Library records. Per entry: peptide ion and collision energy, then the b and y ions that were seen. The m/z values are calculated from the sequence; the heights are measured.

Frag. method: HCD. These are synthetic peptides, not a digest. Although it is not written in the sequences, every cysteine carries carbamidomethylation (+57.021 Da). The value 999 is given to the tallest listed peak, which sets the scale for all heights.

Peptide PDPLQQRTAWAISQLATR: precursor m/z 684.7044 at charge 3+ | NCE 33
175.119  70 [y1]
213.087  210 [b2]
276.167  10 [y2]
310.140  30 [b3]
347.204  50 [y3]
460.288  60 [y4]
504.267  30 [b9(2+)]
588.346  60 [y5]
597.307  20 [b10(2+)]
632.825  30 [b11(2+)]
675.378  270 [y6]
687.386  40 [y12(2+)]
751.415  90 [y13(2+)]
788.462  120 [y7]
815.445  210 [y14(2+)]
859.500  110 [y8]
871.987  140 [y15(2+)]
920.513  999 [y16(2+)]
978.026  120 [y17(2+)]
1007.527  20 [b9]
1045.579  50 [y9]
1116.616  10 [y10]
1193.606  10 [b10]
1217.664  20 [y11]
1264.643  20 [b11]

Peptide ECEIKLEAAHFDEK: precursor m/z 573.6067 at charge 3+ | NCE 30
147.113  325 [y1]
276.155  999 [y2]
290.081  225 [b2]
338.158  275 [y5(2+)]
373.677  100 [y6(2+)]
391.182  137 [y3]
409.196  162 [y7(2+)]
419.123  187 [b3]
473.717  62 [y8(2+)]
530.259  150 [y9(2+)]
532.207  50 [b4]
538.251  387 [y4]
591.285  75 [b10(2+)]
594.306  450 [y10(2+)]
650.848  212 [y11(2+)]
664.819  25 [b11(2+)]
675.310  312 [y5]
715.370  300 [y12(2+)]
722.332  612 [b12(2+)]
746.347  175 [y6]
773.386  50 [b6]
786.854  150 [b13(2+)]
795.385  162 [y13(2+)]
817.384  200 [y7]
902.429  37 [b7]
946.427  175 [y8]
1044.503  62 [b9]
1059.510  175 [y9]
1187.605  12 [y10]

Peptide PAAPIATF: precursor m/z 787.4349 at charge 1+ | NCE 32
166.086  180 [y1]
169.097  410 [b2]
240.134  999 [b3]
267.134  140 [y2]
337.187  460 [b4]
338.171  110 [y3]
450.271  490 [b5]
521.308  519 [b6]
548.308  989 [y5]
619.345  310 [y6]
622.356  130 [b7]

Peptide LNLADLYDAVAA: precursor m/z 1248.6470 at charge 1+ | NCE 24
527.282  110 [b5]
609.288  50 [y6]
640.366  190 [b6]
722.372  40 [y7]
803.430  190 [b7]
918.457  260 [b8]
989.494  519 [b9]
1088.562  999 [b10]
1159.599  380 [b11]

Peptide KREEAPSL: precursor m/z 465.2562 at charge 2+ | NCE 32
132.102  180 [y1]
219.134  100 [y2]
285.203  30 [b2]
307.666  90 [b5(2+)]
316.187  310 [y3]
356.193  450 [b6(2+)]
387.224  20 [y4]
399.709  290 [b7(2+)]
414.246  30 [b3]
543.289  260 [b4]
614.326  999 [b5]
798.410  200 [b7]
801.410  30 [y7]

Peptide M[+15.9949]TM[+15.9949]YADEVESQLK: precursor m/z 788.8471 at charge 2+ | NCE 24
147.113  190 [y1]
249.090  709 [b2]
260.197  230 [y2]
388.255  120 [y3]
396.126  709 [b3]
475.287  490 [y4]
559.189  350 [b4]
591.288  10 [y10(2+)]
604.330  519 [y5]
630.226  300 [b5]
664.806  340 [y11(2+)]
703.398  360 [y6]
715.329  130 [y12(2+)]
745.253  150 [b6]
832.441  330 [y7]
874.296  90 [b7]
947.468  969 [y8]
973.364  110 [b8]
1018.505  999 [y9]
1102.407  90 [b9]
1181.568  909 [y10]
1189.439  20 [b10]
1317.497  30 [b11]
1328.604  440 [y11]
1429.651  70 [y12]

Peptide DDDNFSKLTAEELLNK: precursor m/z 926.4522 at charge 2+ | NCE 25
147.113  242 [y1]
231.061  61 [b2]
261.156  999 [y2]
346.088  91 [b3]
374.240  494 [y3]
460.131  303 [b4]
487.324  313 [y4]
607.199  394 [b5]
616.366  262 [y5]
618.773  50 [b11(2+)]
623.356  50 [y11(2+)]
683.294  282 [b12(2+)]
694.231  161 [b6]
696.890  91 [y12(2+)]
739.836  111 [b13(2+)]
745.409  192 [y6]
753.912  535 [y13(2+)]
796.378  40 [b14(2+)]
811.425  676 [y14(2+)]
816.446  323 [y7]
822.326  121 [b7]
853.399  20 [b15(2+)]
868.939  383 [y15(2+)]
935.411  343 [b8]
1030.578  474 [y9]
1036.458  161 [b9]
1107.495  71 [b10]
1158.673  182 [y10]
1236.538  81 [b11]
1245.705  252 [y11]
1365.580  91 [b12]

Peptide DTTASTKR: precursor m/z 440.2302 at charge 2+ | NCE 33
175.119  370 [y1]
217.082  200 [b2]
246.150  60 [y4(2+)]
281.669  80 [y5(2+)]
303.214  50 [y2]
332.193  270 [y6(2+)]
382.717  100 [y7(2+)]
404.262  140 [y3]
491.294  809 [y4]
562.331  949 [y5]
663.378  999 [y6]

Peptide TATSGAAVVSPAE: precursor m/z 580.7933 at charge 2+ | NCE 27
148.060  250 [y1]
173.092  70 [b2]
219.098  110 [y2]
274.140  30 [b3]
316.150  999 [y3]
403.182  519 [y4]
489.230  40 [b6]
502.251  50 [y5]
560.267  120 [b7]
601.319  70 [y6]
659.336  190 [b8]
672.356  20 [y7]
758.404  90 [b9]
800.415  20 [y9]
845.436  70 [b10]
1013.526  20 [b12]

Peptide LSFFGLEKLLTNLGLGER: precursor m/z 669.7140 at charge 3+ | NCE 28
175.119  337 [y1]
201.123  500 [b2]
348.192  244 [b3]
361.183  128 [y3]
474.267  105 [y4]
531.289  941 [y5]
607.367  139 [y11(2+)]
644.373  279 [y6]
756.941  999 [y14(2+)]
758.416  418 [y7]
830.475  639 [y15(2+)]
859.463  546 [y8]
904.009  569 [y16(2+)]
922.503  93 [b8]
947.525  616 [y17(2+)]
972.547  256 [y9]
1035.587  128 [b9]
1085.631  105 [y10]

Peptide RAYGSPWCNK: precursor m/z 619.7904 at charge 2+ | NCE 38
147.113  190 [y1]
228.146  40 [b2]
261.156  240 [y2]
268.135  30 [b5(2+)]
316.661  40 [b6(2+)]
391.209  60 [b3]
409.701  20 [b7(2+)]
421.186  220 [y3]
448.230  130 [b4]
489.716  10 [b8(2+)]
535.262  999 [b5]
607.266  30 [y4]
632.315  110 [b6]
704.318  70 [y5]
818.394  440 [b7]
848.372  10 [y7]
978.425  120 [b8]
1092.468  100 [b9]

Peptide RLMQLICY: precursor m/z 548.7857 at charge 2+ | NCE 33
182.081  290 [y1]
265.149  60 [b4(2+)]
270.192  10 [b2]
321.691  50 [b5(2+)]
342.112  779 [y2]
401.233  60 [b3]
455.196  20 [y3]
529.292  350 [b4]
642.376  789 [b5]
755.460  999 [b6]
915.490  180 [b7]